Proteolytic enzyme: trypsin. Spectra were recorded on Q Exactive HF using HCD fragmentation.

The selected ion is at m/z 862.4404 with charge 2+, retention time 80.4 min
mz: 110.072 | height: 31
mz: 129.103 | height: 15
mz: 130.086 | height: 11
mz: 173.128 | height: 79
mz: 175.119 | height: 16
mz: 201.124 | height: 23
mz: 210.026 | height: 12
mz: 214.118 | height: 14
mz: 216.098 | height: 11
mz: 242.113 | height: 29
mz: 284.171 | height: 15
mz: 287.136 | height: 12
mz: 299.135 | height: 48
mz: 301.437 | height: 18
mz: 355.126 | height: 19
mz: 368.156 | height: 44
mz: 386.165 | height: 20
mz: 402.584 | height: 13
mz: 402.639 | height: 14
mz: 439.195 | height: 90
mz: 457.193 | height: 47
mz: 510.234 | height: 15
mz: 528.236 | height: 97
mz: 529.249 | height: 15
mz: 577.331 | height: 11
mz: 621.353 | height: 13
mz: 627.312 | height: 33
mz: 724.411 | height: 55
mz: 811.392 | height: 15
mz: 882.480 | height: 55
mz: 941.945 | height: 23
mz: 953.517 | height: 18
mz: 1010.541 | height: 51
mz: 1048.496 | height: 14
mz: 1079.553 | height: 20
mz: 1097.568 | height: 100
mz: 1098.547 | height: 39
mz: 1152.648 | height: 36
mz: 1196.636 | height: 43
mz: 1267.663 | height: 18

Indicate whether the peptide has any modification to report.
Yes. To report: acetylation on the N-terminus.

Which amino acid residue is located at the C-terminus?
Arginine, R.

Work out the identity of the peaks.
{"175.119": "y(1)", "724.411": "y(8)", "882.480": "y(10)", "953.517": "y(11)", "1010.541": "y(12)", "1097.568": "y(13)", "1196.636": "y(14)", "1267.663": "y(15)", "242.113": "b(3)", "299.135": "b(4)", "386.165": "b(5)", "528.236": "b(7)", "627.312": "b(8)", "1079.553": "y(13)-H2O", "368.156": "b(5)-H2O", "439.195": "b(6)-H2O", "510.234": "b(7)-H2O", "214.118": "a(3)", "216.098": "internal-AGS", "287.136": "internal-AGSA"}

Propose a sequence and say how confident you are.
[Acetyl]-AGAGSAAVSGAGTPVAGPAGR
Confidence: very strong, 99%
Lower-ranked matches: n/a

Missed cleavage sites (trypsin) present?
No.

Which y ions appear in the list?
y1, y8, y10, y11, y12, y13, y14 and y15.